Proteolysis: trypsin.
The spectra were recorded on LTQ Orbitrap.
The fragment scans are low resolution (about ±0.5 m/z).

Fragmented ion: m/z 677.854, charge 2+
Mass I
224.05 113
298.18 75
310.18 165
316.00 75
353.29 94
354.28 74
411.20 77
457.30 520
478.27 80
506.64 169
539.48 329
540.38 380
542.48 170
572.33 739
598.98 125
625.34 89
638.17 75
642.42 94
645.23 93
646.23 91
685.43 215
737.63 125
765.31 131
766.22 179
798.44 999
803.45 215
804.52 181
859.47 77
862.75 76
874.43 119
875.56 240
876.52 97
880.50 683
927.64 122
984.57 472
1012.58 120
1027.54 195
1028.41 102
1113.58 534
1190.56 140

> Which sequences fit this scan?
{"QLEGEIIDFYK": "high"}

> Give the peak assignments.
b(2)-18 224.05
y(2) 310.18
b(3)-18 353.29
b(4)-17 411.20
y(3) 457.30
y(4) 572.33
a(6) 642.42
y(5) 685.43
y(6) 798.44
b(8)-18 880.50
y(7) 927.64
y(8) 984.57
b(9)-18 1027.54
b(9)-18 isotope 1028.41
y(9) 1113.58
b(10)-18 1190.56